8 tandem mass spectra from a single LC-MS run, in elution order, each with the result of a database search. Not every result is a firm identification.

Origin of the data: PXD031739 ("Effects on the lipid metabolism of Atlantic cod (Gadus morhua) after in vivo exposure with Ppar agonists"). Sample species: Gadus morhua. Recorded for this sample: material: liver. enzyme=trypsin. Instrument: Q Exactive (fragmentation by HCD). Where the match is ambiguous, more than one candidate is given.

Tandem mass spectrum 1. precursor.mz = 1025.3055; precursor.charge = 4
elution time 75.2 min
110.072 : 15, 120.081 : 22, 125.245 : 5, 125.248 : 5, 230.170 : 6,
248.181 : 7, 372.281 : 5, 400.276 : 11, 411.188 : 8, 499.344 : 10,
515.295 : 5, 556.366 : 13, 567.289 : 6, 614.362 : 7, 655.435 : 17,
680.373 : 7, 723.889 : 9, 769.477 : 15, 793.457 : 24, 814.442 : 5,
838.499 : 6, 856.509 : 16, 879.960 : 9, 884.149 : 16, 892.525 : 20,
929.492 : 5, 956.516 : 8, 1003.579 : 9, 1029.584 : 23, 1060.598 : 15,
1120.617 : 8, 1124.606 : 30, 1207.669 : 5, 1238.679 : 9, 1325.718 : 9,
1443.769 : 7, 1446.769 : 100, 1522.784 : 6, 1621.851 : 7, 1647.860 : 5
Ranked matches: unassigned

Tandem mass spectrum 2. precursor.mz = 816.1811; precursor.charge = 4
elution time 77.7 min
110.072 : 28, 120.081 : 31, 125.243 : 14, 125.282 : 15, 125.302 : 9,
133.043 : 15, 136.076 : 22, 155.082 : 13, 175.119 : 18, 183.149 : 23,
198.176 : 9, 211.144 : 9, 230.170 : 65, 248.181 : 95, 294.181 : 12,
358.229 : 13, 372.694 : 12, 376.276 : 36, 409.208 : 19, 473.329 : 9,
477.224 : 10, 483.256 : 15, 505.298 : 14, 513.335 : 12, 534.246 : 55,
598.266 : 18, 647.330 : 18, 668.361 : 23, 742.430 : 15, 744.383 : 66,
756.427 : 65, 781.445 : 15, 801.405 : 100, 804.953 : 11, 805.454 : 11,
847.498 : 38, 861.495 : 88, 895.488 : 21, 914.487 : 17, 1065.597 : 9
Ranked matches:
1) (tmt)-QFYINVC(cam)K(tmt)PLPPVDGC(cam)LGPLGAC(cam)AR with an M+1 precursor: 99%
PTMs: a TMT 6/10/11-plex tag on the N-terminus, carbamidomethylation on C7, a TMT 6/10/11-plex tag on K8, carbamidomethylation on C16 and carbamidomethylation on C23
Calculated mass: 3259.7074 Da
Taxon: Gadus morhua
Explained peaks:
- immonium F, 120.08
- immonium C(cam), 133.04
- immonium Y, 136.08
- GP internal, 155.08
- y1, 175.12
- PL-CO internal, 183.15
- PL internal, 211.14
- intact tag, 230.17
- PPV internal, 294.18
- b1, 358.23
- y7²⁺, 372.69
- PPVD internal, 409.21
- y4, 477.22
- b2, 505.30
- y5, 534.25
- y6, 647.33
- b3, 668.36
- y7, 744.38
- b8²⁺, 756.43
- b4, 781.45
- y8, 801.41
- b9²⁺, 804.95
- b9²⁺ iso1, 805.45
- b10²⁺, 861.50
- b5, 895.49
- y9, 914.49
- b14²⁺, 1065.60

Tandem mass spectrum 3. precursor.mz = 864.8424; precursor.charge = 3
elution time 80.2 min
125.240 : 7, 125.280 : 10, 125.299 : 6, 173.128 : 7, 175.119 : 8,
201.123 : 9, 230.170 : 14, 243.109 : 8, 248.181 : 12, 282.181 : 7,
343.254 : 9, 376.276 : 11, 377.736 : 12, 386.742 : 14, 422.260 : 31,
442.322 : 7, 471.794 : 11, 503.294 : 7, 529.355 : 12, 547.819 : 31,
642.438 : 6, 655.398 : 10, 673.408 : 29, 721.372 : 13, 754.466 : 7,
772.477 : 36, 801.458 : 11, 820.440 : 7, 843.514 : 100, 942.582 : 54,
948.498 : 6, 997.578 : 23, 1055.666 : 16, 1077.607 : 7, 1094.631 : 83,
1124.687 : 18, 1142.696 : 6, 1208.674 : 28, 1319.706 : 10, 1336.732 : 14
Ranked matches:
1) (tmt)-IVSGSVAVISIQNPPVNALSAAVR with an M+1 precursor: 99%
PTMs: a TMT 6/10/11-plex tag on the N-terminus
Calculated mass: 2590.5009 Da
Taxon: Gadus morhua
Explained peaks:
- IS-CO internal, 173.13
- y1, 175.12
- IS internal, 201.12
- intact tag, 230.17
- QN internal, 243.11
- b1, 343.25
- b2, 442.32
- y5, 503.29
- b3, 529.36
- y11²⁺, 547.82
- b5-H2O, 655.40
- b5, 673.41
- b6-H2O, 754.47
- b6, 772.48
- y8, 801.46
- b7, 843.51
- b8, 942.58
- y10, 997.58
- b9, 1055.67
- y11-NH3, 1077.61
- y11, 1094.63
- b10-H2O, 1124.69
- b10, 1142.70
- y12, 1208.67
- y13-NH3, 1319.71
- y13, 1336.73

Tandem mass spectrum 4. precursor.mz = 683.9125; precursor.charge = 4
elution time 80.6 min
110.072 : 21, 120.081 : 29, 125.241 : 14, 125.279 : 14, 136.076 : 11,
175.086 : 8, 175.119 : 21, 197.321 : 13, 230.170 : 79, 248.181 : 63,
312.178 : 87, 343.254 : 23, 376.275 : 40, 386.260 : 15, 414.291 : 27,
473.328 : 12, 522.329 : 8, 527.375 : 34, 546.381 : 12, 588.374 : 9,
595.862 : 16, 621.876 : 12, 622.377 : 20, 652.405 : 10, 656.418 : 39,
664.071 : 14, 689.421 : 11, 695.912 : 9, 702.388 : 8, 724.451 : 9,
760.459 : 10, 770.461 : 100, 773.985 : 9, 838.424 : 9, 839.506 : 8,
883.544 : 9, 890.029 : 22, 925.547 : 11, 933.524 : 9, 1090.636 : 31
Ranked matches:
1) (tmt)-LALQ(deam)NIATMVK(tmt)PGGILIIDHR: 95%
PTMs: a TMT 6/10/11-plex tag on the N-terminus, deamidation on Q4 and a TMT 6/10/11-plex tag on K11
Calculated mass: 2731.6188 Da
Taxon: Gadus morhua
Explained peaks:
- immonium H, 110.07
- y1, 175.12
- intact tag, 230.17
- y2, 312.18
- b1, 343.25
- b2, 414.29
- b3, 527.38
- MVK(tmt) internal, 588.37
- b4, 656.42
- TMVK(tmt) internal, 689.42
- y11²⁺, 724.45
- b5, 770.46
- y12²⁺, 773.99
- y13²⁺, 839.51
- b6, 883.54
- y14²⁺, 890.03
- y15²⁺, 925.55
- y10, 1090.64

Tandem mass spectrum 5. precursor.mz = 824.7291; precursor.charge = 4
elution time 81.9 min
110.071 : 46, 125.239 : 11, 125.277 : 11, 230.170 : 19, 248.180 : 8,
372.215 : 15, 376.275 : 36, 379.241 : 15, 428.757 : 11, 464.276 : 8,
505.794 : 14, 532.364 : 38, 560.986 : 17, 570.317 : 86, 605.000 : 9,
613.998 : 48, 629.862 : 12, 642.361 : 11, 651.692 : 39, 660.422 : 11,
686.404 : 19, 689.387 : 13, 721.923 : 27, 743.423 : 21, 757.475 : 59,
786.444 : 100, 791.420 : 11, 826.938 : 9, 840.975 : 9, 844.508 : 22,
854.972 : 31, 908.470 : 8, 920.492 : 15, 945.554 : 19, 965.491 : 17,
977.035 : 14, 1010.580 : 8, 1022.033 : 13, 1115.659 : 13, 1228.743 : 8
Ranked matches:
1) (tmt)-IAK(tmt)DEGWLAEHMLILGLTSPQGVK(tmt) with an M+2 precursor: 99%
PTMs: a TMT 6/10/11-plex tag on the N-terminus, a TMT 6/10/11-plex tag on K3 and a TMT 6/10/11-plex tag on K24
Calculated mass: 3292.8826 Da
Explained peaks:
- immonium H, 110.07
- intact tag, 230.17
- y1, 376.28
- y5²⁺, 379.24
- y7-H2O²⁺, 464.28
- y3, 532.36
- b11³⁺, 570.32
- b12³⁺, 614.00
- b7²⁺, 629.86
- b13³⁺, 651.69
- y4, 660.42
- b8²⁺, 686.40
- b14³⁺, 689.39
- b9²⁺, 721.92
- y5, 757.48
- b10²⁺, 786.44
- y6, 844.51
- b11²⁺, 854.97
- b12²⁺, 920.49
- y7, 945.55
- b13²⁺, 977.04
- y9, 1115.66
- y10, 1228.74

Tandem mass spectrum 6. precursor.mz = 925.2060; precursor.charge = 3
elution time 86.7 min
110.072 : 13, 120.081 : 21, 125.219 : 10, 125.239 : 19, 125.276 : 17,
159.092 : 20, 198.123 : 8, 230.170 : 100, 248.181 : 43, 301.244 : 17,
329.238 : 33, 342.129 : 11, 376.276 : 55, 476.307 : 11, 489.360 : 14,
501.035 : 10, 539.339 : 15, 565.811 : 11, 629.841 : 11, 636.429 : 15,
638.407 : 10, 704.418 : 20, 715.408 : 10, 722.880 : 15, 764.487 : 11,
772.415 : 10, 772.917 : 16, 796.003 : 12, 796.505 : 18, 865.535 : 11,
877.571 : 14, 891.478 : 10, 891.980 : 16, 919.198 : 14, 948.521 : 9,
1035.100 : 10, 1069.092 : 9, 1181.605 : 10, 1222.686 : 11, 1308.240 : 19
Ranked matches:
1) (tmt)-VFLDTFNDK(tmt)NEILQFIK(tmt) with an M+2 precursor: 95%
PTMs: a TMT 6/10/11-plex tag on the N-terminus, a TMT 6/10/11-plex tag on K9 and a TMT 6/10/11-plex tag on K17
Calculated mass: 2770.5878 Da
Taxon: Gadus morhua
Explained peaks:
- immonium F, 120.08
- intact tag, 230.17
- a1, 301.24
- b1, 329.24
- y1, 376.28
- b2, 476.31
- y2, 489.36
- y3, 636.43
- b4, 704.42
- y4, 764.49
- y9²⁺, 796.00
- y9²⁺ iso1, 796.51
- y5, 877.57
- b11²⁺, 891.48
- b11²⁺ iso1, 891.98
- b8, 1181.61

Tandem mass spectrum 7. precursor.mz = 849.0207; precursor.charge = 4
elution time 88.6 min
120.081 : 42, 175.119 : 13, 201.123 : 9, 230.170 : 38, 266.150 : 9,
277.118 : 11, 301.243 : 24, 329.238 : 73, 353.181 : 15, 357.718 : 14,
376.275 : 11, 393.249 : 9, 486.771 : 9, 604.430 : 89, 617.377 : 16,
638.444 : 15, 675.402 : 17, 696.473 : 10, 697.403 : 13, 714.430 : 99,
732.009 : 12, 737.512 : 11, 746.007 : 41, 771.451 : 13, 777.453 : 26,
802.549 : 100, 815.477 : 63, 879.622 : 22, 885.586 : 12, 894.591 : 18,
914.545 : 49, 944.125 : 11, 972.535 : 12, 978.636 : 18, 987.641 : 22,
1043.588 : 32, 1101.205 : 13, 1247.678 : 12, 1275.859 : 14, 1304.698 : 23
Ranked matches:
1) (tmt)-VPLVVLK(tmt)PSVLPSVSLGGFEVTPPVVFR with an M+2 precursor: 99%
PTMs: a TMT 6/10/11-plex tag on the N-terminus and a TMT 6/10/11-plex tag on K7
Calculated mass: 3390.0460 Da
Taxon: Gadus morhua
Explained peaks:
- immonium F, 120.08
- y1, 175.12
- SL internal, 201.12
- intact tag, 230.17
- FE internal, 277.12
- a1, 301.24
- b1, 329.24
- y6²⁺, 357.72
- PPVV internal, 393.25
- b7²⁺, 604.43
- y5, 617.38
- b4, 638.44
- b9²⁺, 696.47
- y6-NH3, 697.40
- y6, 714.43
- b5, 737.51
- b10²⁺, 746.01
- b11²⁺, 802.55
- y7, 815.48
- PLVVLK(tmt) internal, 879.62
- b13-H2O²⁺, 885.59
- b13²⁺, 894.59
- y8, 914.55
- b14²⁺, 944.13
- b15-H2O²⁺, 978.64
- b15²⁺, 987.64
- y9, 1043.59
- b18²⁺, 1101.21
- y11, 1247.68
- y12, 1304.70

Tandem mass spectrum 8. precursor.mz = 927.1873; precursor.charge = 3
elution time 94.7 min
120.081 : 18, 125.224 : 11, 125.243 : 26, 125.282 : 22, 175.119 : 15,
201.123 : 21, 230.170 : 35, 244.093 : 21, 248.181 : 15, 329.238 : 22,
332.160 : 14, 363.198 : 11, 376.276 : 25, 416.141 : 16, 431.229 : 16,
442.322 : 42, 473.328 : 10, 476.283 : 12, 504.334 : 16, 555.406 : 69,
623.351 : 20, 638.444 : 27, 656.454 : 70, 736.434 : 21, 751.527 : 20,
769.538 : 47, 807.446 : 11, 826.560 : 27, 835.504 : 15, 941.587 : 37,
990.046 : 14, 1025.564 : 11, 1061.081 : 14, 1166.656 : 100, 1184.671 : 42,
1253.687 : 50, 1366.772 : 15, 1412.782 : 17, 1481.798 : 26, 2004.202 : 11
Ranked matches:
1) (tmt)-VLITLGDQDIDLSPSFVIFLSTR with an M+1 precursor: 99%
PTMs: a TMT 6/10/11-plex tag on the N-terminus
Calculated mass: 2777.5418 Da
Taxon: Gadus morhua
Explained peaks:
- immonium F, 120.08
- y1, 175.12
- LS internal, 201.12
- intact tag, 230.17
- DQ internal, 244.09
- b1, 329.24
- PSF internal, 332.16
- y3, 363.20
- GDQD internal, 416.14
- PSFV internal, 431.23
- b2, 442.32
- y4, 476.28
- b3, 555.41
- y5, 623.35
- b4-H2O, 638.44
- b4, 656.45
- y6, 736.43
- b5-H2O, 751.53
- b5, 769.54
- b6, 826.56
- y7, 835.50
- b7, 941.59
- y10, 1166.66
- b9, 1184.67
- y11, 1253.69
- y12, 1366.77
- b11, 1412.78
- y13, 1481.80